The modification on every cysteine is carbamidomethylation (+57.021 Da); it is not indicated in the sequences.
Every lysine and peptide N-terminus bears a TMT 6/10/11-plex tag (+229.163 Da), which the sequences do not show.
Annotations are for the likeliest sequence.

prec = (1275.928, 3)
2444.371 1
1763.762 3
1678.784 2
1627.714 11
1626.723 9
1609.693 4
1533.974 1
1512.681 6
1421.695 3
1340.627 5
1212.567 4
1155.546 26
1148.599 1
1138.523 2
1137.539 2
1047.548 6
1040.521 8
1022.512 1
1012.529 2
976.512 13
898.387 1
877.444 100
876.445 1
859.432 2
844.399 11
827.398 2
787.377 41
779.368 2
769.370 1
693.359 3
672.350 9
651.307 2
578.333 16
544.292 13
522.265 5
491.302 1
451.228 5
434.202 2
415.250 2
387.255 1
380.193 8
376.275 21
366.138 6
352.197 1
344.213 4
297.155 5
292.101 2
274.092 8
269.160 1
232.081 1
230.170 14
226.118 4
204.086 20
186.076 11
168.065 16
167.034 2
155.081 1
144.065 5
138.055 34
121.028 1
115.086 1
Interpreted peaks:
m/z 376.28: y1 +K
m/z 491.30: y2 +D
m/z 578.33: y3 +S
m/z 693.36: y4 +D
m/z 877.44: y6 +PS
m/z 976.51: y7 +V
m/z 1047.55: y8 +A
m/z 1148.60: y9 +T
m/z 1421.70: y12 +GTD
m/z 1678.78: y14 +EQ
m/z 344.21: b1 +N
m/z 415.25: b2 +A
m/z 544.29: b3 +E
m/z 672.35: b4 +Q
m/z 787.38: b5 +N(deam)
m/z 844.40: b6 +G
m/z 1040.52: b8 +PV
m/z 1155.55: b9 +D
m/z 1212.57: b10 +G
m/z 1340.63: b11 +Q
m/z 1512.68: b13 +GD
m/z 1626.72: b14 +N
m/z 859.43: y6-H2O
m/z 769.37: b5-H2O
m/z 1022.51: b8-H2O
m/z 1137.54: b9-H2O
m/z 1138.52: b9-NH3
m/z 1609.69: b14-NH3
m/z 1763.76: b16-NH3
m/z 387.26: a2
m/z 1012.53: a8
m/z 155.08: internal GP
m/z 226.12: internal PQ
m/z 297.16: internal PQA
m/z 380.19: internal PGPQ
m/z 451.23: internal PGPQA
m/z 522.27: internal PGPQAA
m/z 230.17: intact tag
m/z 1627.71: b14 iso1
Rank 1: NAEQN(deam)GPVDGQGDNPGPQAAEQGTDTAVPSDSDK
How sure: firm
Also possible: n/a
Modifications: deamidation on N5; Molecular formula: C150[13C]8H247N43[15N]2O65; Matched intensity: 75%; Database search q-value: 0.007; Protein's organism: Homo sapiens; Observed mass: 3824.762 Da; Residues whose order the peaks leave open: P7-V8, G12-D13, P15-A20, E21-Q22, G23-D25, P29-S30

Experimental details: In terms of species, the sample is from Homo sapiens. Recorded for this sample: strain: hiPSC-derived retinal pigment epithelium (from IMR-90 fibroblast iPSCs); material: cells. The proteins were cleaved with trypsin. Data were collected on Q Exactive. Multiply charged fragments may be listed at their singly charged m/z, since the data were charge-deconvoluted.